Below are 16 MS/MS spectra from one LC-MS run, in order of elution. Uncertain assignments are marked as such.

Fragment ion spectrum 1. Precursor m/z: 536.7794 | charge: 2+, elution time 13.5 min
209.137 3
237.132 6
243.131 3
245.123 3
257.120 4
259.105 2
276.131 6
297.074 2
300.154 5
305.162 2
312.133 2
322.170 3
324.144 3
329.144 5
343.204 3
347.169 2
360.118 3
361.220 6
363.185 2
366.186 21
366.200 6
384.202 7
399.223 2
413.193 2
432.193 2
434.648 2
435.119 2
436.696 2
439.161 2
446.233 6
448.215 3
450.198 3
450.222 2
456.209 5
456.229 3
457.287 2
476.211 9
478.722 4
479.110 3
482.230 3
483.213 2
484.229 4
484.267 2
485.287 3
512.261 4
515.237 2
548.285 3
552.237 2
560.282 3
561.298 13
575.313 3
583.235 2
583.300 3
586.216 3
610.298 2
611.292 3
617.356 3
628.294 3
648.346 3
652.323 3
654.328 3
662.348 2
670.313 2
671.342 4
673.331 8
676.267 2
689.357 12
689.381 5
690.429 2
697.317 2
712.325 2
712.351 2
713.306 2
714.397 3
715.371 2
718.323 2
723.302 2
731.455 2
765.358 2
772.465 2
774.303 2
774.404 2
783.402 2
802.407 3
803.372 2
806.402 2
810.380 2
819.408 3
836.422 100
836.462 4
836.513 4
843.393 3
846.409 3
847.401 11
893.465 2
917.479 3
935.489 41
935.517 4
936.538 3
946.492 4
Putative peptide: HVFQAEVSR (0.99)
Molecular formula: C47H73N15O14 | Intensity explained: 53% | Backbone bonds with an ion: 6 of 8 | Protein: Endoplasmin (hsp90b1, A0A8C9Y0S0)
Ion assignments: 361.220 y(3), 561.298 y(5), 689.357 y(6), 836.422 y(7), 935.489 y(8), 237.132 b(2), 384.202 b(3), 512.261 b(4), 583.300 b(5), 712.351 b(6), 245.123 y(2)-NH3, 343.204 y(3)-H2O, 671.342 y(6)-H2O, 819.408 y(7)-NH3, 917.479 y(8)-H2O, 366.186 b(3)-H2O, 209.137 a(2), 484.267 a(4), 300.154 int AEV, 329.144 int QAE, 347.169 int FQA, 476.211 int FQAE

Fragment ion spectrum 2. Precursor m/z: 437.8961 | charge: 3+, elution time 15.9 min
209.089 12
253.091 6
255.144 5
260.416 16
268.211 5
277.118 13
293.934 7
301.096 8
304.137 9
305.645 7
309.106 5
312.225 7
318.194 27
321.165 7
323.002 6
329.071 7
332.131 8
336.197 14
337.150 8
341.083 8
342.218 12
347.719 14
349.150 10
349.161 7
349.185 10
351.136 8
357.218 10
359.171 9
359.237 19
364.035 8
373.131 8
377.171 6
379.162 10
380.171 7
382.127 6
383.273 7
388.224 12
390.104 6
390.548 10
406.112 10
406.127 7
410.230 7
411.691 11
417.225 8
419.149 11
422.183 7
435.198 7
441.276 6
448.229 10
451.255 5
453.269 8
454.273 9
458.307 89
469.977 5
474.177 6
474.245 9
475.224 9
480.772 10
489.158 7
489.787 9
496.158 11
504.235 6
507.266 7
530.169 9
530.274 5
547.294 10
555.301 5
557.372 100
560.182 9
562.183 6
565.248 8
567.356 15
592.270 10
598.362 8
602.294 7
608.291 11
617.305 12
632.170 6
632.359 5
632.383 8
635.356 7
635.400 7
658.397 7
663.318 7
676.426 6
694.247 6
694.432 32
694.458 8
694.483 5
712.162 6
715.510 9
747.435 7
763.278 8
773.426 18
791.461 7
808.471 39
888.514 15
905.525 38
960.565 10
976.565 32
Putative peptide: TSM(ox)APNHVVLAR (0.99)
Molecular formula: C55H94N18O17S | Intensity explained: 36% | Backbone bonds with an ion: 7 of 11 | Protein: Complement component 5 (c5, A0A8C9XJE4)
Ion assignments: 359.237 y(3), 458.307 y(4), 557.372 y(5), 694.432 y(6), 347.719 y(6)++, 808.471 y(7), 905.525 y(8), 453.269 y(8)++, 976.565 y(9), 441.276 y(4)-NH3, 312.225 int VVL, 349.161 int PNH, 448.229 int PNHV, 547.294 int PNHVV

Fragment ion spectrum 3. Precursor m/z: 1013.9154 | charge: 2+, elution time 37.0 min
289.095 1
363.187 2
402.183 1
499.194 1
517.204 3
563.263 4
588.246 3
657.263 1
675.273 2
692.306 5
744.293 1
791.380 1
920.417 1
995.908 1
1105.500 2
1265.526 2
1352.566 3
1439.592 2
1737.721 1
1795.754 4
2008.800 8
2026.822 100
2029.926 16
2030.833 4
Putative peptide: C(cam)AGLDASSC(cam)GQEVEEAESK (0.99)
Molecular formula: C78H127N23O36S2 | Intensity explained: 83% | Backbone bonds with an ion: 13 of 18 | Protein: Biotinidase (LOC116066871, A0A8C9ZR97)
Ion assignments: 363.187 y(3), 563.263 y(5), 692.306 y(6), 791.380 y(7), 920.417 y(8), 1105.500 y(10), 1265.526 y(11), 1352.566 y(12), 1439.592 y(13), 1795.754 y(17), 289.095 b(3), 402.183 b(4), 517.204 b(5), 588.246 b(6), 675.273 b(7), 499.194 b(5)-H2O, 657.263 b(7)-H2O, 744.293 b(8)-H2O, 2026.822 prec

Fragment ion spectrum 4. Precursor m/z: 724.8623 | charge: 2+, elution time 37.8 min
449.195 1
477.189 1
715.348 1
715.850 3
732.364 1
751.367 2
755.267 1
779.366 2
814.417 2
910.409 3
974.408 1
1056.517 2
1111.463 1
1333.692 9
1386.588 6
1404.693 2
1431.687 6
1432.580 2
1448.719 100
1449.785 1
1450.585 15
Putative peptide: DFINQVTGENRR (0.60)
Ion assignments: 732.364 y(6), 1333.692 y(11), 715.348 y(6)-NH3, 814.417 y(7)-NH3, 1056.517 y(9)-NH3, 715.850 prec-H2O++, 1448.719 prec

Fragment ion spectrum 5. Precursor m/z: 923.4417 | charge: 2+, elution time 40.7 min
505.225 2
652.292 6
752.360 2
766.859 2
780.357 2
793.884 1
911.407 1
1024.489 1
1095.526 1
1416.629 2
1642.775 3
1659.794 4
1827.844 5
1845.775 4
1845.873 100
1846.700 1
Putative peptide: ADKEQHAMLAVFDENK (0.90)
Molecular formula: C79H124N22O27S | Intensity explained: 88% | Backbone bonds with an ion: 7 of 15
Ion assignments: 505.225 y(4), 652.292 y(5), 1659.794 y(14), 780.357 b(7), 911.407 b(8), 1024.489 b(9), 1095.526 b(10), 1642.775 y(14)-NH3, 1845.873 prec

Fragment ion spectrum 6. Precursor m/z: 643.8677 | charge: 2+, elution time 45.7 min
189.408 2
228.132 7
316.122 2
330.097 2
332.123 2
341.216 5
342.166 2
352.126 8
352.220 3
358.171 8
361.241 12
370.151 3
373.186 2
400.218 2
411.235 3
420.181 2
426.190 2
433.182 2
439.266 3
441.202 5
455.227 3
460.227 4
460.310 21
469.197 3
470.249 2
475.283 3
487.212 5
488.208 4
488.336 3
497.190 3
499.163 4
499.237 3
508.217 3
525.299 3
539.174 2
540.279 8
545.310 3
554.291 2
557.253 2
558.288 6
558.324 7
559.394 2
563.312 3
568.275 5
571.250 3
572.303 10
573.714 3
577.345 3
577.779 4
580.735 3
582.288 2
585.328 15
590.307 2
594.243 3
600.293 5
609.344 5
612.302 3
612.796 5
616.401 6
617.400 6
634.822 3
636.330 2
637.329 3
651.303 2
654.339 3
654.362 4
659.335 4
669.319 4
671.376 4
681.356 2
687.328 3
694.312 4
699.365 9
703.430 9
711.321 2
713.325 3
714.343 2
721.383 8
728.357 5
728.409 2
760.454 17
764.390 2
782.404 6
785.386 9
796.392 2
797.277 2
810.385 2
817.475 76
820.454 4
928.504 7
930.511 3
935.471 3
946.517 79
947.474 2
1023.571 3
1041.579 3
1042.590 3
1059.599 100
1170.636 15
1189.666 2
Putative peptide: VQIEGGSGVVTLK (0.99)
Molecular formula: C56H99N15O19 | Intensity explained: 57% | Backbone bonds with an ion: 9 of 12 | Protein: Complement C3-like (LOC116042833, A0A8C9WYS2)
Ion assignments: 361.241 y(3), 460.310 y(4), 616.401 y(6), 703.430 y(7), 352.220 y(7)++, 760.454 y(8), 817.475 y(9), 946.517 y(10), 1059.599 y(11), 228.132 b(2), 341.216 b(3), 728.357 b(8), 928.504 y(10)-H2O, 1041.579 y(11)-H2O, 1170.636 y(12)-NH3, 585.328 y(12)-H2O++, 711.321 b(8)-NH3, 1042.590 y(11)-H2O M+1

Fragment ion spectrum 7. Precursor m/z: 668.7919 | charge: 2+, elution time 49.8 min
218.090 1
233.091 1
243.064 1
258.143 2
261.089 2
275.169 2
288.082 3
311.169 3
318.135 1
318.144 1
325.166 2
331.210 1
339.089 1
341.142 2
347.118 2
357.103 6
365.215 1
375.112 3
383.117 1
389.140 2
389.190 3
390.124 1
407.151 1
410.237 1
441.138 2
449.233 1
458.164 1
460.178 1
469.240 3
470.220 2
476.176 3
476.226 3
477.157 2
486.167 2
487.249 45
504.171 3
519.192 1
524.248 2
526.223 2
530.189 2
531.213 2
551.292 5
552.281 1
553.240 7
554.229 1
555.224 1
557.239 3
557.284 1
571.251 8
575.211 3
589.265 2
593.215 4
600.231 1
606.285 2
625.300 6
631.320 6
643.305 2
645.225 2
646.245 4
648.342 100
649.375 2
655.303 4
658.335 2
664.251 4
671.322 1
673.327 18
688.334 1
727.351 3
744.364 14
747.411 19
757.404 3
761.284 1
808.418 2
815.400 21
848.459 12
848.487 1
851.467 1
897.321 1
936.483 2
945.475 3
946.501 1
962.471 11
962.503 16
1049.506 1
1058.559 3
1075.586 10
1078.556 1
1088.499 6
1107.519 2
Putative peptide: DDGSFAAWPDQK (0.99)
Molecular formula: C59H81N15O21 | Intensity explained: 36% | Backbone bonds with an ion: 7 of 11 | Protein: Complement C3-like (LOC116042833, A0A8C9X1I5)
Ion assignments: 275.169 y(2), 487.249 y(4), 673.327 y(5), 744.364 y(6), 815.400 y(7), 962.471 y(8), 1049.506 y(9), 288.082 b(3), 375.112 b(4), 593.215 b(6), 664.251 b(7), 258.143 y(2)-NH3, 469.240 y(4)-H2O, 470.220 y(4)-NH3, 1088.499 y(10)-H2O, 357.103 b(4)-H2O, 504.171 b(5)-H2O, 575.211 b(6)-H2O, 646.245 b(7)-H2O, 347.118 a(4), 341.142 int PDQ, 407.151 int DGSF, 476.226 int FAAW

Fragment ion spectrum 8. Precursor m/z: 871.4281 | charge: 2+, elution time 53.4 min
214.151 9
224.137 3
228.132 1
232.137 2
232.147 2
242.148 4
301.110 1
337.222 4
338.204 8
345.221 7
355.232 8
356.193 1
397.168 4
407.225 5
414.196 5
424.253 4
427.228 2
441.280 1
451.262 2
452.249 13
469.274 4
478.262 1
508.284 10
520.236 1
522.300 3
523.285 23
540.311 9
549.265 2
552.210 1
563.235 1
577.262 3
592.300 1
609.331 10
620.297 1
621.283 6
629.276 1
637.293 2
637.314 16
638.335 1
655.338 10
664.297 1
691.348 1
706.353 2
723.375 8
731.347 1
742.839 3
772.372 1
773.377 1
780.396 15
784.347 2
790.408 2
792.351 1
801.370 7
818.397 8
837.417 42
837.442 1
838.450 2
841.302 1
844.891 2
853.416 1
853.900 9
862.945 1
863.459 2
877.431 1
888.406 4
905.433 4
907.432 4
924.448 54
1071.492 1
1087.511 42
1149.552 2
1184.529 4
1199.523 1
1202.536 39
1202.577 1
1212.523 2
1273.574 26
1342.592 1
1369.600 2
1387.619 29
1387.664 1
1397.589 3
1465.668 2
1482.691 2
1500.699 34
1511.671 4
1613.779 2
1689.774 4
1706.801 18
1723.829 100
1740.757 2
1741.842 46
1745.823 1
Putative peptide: QILNADYSGGNTYLGR (0.99)
Molecular formula: C75H116N22O26 | Intensity explained: 69% | Backbone bonds with an ion: 14 of 15 | Protein: VWFA domain-containing protein (A0A8C9XHF1)
Ion assignments: 232.137 y(2), 345.221 y(3), 508.284 y(4), 609.331 y(5), 723.375 y(6), 780.396 y(7), 837.417 y(8), 924.448 y(9), 1087.511 y(10), 1202.536 y(11), 1273.574 y(12), 637.293 y(12)++, 1387.619 y(13), 1500.699 y(14), 1613.779 y(15), 242.148 b(2), 355.232 b(3), 469.274 b(4), 540.311 b(5), 655.338 b(6), 818.397 b(7), 905.433 b(8), 592.300 y(5)-NH3, 706.353 y(6)-NH3, 1184.529 y(11)-H2O, 1369.600 y(13)-H2O, 1482.691 y(14)-H2O, 224.137 b(2)-H2O, 337.222 b(3)-H2O, 338.204 b(3)-NH3, 451.262 b(4)-H2O, 452.249 b(4)-NH3, 522.300 b(5)-H2O, 523.285 b(5)-NH3, 801.370 b(7)-NH3, 888.406 b(8)-NH3, 214.151 a(2), 441.280 a(4), 790.408 a(7), 877.431 a(8), 1741.842 prec, 228.132 int LN, 414.196 int LNAD

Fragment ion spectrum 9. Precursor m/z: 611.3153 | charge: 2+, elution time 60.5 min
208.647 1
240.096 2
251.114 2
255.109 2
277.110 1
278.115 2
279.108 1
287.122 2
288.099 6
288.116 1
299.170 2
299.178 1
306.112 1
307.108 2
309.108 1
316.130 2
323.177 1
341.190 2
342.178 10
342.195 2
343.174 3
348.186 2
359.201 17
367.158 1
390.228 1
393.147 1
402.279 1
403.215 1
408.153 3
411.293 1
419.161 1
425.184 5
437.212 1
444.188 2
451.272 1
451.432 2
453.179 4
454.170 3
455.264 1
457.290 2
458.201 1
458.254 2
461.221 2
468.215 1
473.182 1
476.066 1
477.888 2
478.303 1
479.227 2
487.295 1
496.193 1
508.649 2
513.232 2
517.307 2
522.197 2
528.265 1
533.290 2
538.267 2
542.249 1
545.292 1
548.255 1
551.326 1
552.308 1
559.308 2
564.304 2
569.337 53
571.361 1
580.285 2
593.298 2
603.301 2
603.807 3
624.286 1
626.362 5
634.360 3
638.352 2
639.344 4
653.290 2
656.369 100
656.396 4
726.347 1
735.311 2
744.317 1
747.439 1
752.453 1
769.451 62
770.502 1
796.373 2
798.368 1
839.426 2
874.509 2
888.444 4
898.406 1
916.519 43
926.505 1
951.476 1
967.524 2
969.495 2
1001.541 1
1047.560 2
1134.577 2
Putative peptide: SSMFISPLPSR (0.99)
Molecular formula: C54H88N14O16S | Intensity explained: 69% | Backbone bonds with an ion: 6 of 10 | Protein: Protein LEG1 homolog (LOC116066504, A0A8C9WWS1)
Ion assignments: 359.201 y(3), 569.337 y(5), 656.369 y(6), 769.451 y(7), 916.519 y(8), 1047.560 y(9), 306.112 b(3), 453.179 b(4), 653.290 b(6), 341.190 y(3)-H2O, 342.178 y(3)-NH3, 551.326 y(5)-H2O, 552.308 y(5)-NH3, 638.352 y(6)-H2O, 639.344 y(6)-NH3, 288.099 b(3)-H2O, 548.255 b(5)-H2O, 278.115 a(3), 425.184 a(4), 479.227 int SMFI

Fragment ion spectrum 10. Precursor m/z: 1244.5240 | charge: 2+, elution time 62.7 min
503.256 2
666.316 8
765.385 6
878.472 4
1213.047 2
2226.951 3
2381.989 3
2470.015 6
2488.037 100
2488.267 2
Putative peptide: TC(cam)DGC(cam)GEQGM(ox)NGDLVIVYDVNR (0.60)
Ion assignments: 503.256 y(4), 666.316 y(5), 765.385 y(6), 878.472 y(7), 2226.951 y(20), 2488.037 prec

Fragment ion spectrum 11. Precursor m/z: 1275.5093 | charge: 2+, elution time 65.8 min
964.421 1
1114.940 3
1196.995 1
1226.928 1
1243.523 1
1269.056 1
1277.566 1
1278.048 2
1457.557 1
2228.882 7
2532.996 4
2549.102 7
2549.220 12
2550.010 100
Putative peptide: ASYPELTSDMLC(cam)AGDM(ox)AGGNDAC(cam)K (0.30); else ASYPELTSDM(ox)LC(cam)AGDMAGGNDAC(cam)K (0.30)
Too few site-determining ions to place the modification firmly.
Ion assignments for the leading candidate: 2228.882 y(21), 1114.940 y(21)++, 964.421 b(9), 1243.523 prec-CH4SO++, 2550.010 prec

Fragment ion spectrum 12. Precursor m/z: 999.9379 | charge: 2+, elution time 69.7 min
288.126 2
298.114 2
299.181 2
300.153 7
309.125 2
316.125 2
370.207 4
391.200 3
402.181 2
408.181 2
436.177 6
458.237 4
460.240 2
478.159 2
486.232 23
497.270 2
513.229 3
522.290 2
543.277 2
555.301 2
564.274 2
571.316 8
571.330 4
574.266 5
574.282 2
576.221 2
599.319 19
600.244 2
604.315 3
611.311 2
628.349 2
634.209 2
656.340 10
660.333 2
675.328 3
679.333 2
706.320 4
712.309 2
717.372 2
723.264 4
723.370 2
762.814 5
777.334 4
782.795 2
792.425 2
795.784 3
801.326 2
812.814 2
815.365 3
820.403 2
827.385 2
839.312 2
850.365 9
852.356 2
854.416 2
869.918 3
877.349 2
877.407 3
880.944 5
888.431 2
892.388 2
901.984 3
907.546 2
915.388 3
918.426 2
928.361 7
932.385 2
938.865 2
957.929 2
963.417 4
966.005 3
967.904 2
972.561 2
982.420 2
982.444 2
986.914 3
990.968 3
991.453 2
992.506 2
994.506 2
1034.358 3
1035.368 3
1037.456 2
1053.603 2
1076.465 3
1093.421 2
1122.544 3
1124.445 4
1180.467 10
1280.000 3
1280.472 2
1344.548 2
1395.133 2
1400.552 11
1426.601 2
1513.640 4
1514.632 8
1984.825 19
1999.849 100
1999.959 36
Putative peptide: GLEWIGYGC(cam)AGC(cam)TTYYK (0.99)
Molecular formula: C90H127N21O27S2 | Intensity explained: 23% | Backbone bonds with an ion: 9 of 16 | Protein: Ig-like domain-containing protein (A0A8D0D5P1)
Ion assignments: 574.282 y(4), 675.328 y(5), 892.388 y(7), 963.417 y(8), 1180.467 y(10), 1400.552 y(12), 1513.640 y(13), 850.365 y(14)++, 300.153 b(3), 486.232 b(4), 599.319 b(5), 656.340 b(6), 458.237 a(4), 571.316 a(5)

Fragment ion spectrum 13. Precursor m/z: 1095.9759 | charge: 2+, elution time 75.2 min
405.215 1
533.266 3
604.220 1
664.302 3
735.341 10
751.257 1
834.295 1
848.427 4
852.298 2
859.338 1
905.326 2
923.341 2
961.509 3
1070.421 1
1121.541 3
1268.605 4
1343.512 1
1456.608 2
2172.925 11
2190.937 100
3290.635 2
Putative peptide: GADSDASM(ox)TAFC(cam)LIAMQETR (0.99)
Molecular formula: C88H143N25O34S3 | Intensity explained: 92% | Backbone bonds with an ion: 11 of 19 | Protein: Complement C3-like (LOC116042833, A0A8C9WYS2)
Ion assignments: 405.215 y(3), 533.266 y(4), 664.302 y(5), 735.341 y(6), 848.427 y(7), 961.509 y(8), 1121.541 y(9), 1268.605 y(10), 604.220 b(7), 751.257 b(8), 852.298 b(9), 923.341 b(10), 1070.421 b(11), 1343.512 b(13), 1456.608 b(14), 834.295 b(9)-H2O, 859.338 b(10)-CH4SO, 905.326 b(10)-H2O, 2190.937 prec

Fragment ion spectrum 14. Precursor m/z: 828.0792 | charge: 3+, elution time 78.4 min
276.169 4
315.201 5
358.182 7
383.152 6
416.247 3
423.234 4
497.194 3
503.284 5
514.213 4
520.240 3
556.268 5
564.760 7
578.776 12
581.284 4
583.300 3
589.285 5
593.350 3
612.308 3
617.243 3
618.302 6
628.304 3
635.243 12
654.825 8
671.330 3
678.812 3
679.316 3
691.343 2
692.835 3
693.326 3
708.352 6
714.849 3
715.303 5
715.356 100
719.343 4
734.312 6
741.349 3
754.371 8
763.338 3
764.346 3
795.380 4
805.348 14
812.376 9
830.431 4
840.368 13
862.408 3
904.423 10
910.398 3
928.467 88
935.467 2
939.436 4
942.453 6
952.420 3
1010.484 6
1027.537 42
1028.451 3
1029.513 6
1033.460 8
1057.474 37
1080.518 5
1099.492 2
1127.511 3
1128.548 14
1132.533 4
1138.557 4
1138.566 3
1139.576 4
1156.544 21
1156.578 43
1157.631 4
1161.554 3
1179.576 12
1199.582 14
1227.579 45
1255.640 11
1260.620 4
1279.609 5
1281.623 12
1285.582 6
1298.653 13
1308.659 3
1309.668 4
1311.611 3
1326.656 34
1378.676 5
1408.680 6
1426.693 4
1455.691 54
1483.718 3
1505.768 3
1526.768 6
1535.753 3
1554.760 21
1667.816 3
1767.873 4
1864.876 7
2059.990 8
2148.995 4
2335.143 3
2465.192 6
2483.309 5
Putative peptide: FFKPGMSFDVAVEVVNPDSTPAK (0.99)
Molecular formula: C114H172N26O34S | Intensity explained: 69% | Backbone bonds with an ion: 16 of 22 | Protein: Complement C3-like (LOC116042833, A0A8C9WYS2)
Ion assignments: 315.201 y(3), 416.247 y(4), 503.284 y(5), 618.302 y(6), 715.356 y(7), 358.182 y(7)++, 928.467 y(9), 1027.537 y(10), 1156.578 y(11), 1255.640 y(12), 2059.990 y(20), 2335.143 y(22), 423.234 b(3), 708.352 b(6), 795.380 b(7), 942.453 b(8), 1057.474 b(9), 1156.544 b(10), 578.776 b(10)++, 1227.579 b(11), 1326.656 b(12), 1455.691 b(13), 1554.760 b(14), 1767.873 b(16), 812.376 y(8)-NH3, 1138.566 y(11)-H2O, 1309.668 y(13)-NH3, 520.240 b(9)-H2O++, 654.825 b(12)-H2O++, 719.343 b(13)-H2O++, 1128.548 a(10), 1199.582 a(11), 1298.653 a(12), 1526.768 a(14), 276.169 int FK, 635.243 int PGMSFD, 1139.576 y(11)-H2O M+1

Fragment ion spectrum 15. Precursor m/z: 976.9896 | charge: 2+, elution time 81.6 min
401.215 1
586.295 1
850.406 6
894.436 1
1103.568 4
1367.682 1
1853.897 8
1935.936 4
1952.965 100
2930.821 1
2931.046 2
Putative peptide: VPGFGQTYPIEFLDQNK (0.90)
Molecular formula: C91H133N21O27 | Intensity explained: 94% | Backbone bonds with an ion: 4 of 16 | Protein: Phosphatidylcholine-sterol acyltransferase (lcat, A0A8D0DI92)
Ion assignments: 1103.568 y(9), 1367.682 y(11), 1853.897 y(16), 401.215 b(4), 586.295 b(6), 850.406 b(8), 1952.965 prec

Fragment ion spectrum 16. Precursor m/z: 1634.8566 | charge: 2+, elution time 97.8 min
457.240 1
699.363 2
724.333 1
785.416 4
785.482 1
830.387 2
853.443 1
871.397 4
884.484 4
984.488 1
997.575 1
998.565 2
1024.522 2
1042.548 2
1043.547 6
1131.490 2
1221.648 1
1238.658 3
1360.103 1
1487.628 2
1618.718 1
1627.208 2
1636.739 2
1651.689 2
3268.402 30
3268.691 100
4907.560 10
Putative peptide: TENLIQETLPVGSLDSNTM(ox)LVLVNTIYFK (0.90)
Molecular formula: C146H238N34O48S | Intensity explained: 62% | Backbone bonds with an ion: 7 of 28 | Protein: Antithrombin-III (serpinc1, A0A8D0D527)
Ion assignments: 457.240 y(3), 785.416 y(6), 884.484 y(7), 997.575 y(8), 699.363 b(6), 1042.548 b(9), 1238.658 b(11), 1024.522 b(9)-H2O, 3268.691 prec

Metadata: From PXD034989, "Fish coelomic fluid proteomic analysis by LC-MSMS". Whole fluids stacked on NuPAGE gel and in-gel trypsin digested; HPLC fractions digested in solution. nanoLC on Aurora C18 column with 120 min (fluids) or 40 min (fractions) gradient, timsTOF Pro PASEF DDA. The peptides come from proteins digested with trypsin. Run on timsTOF Pro.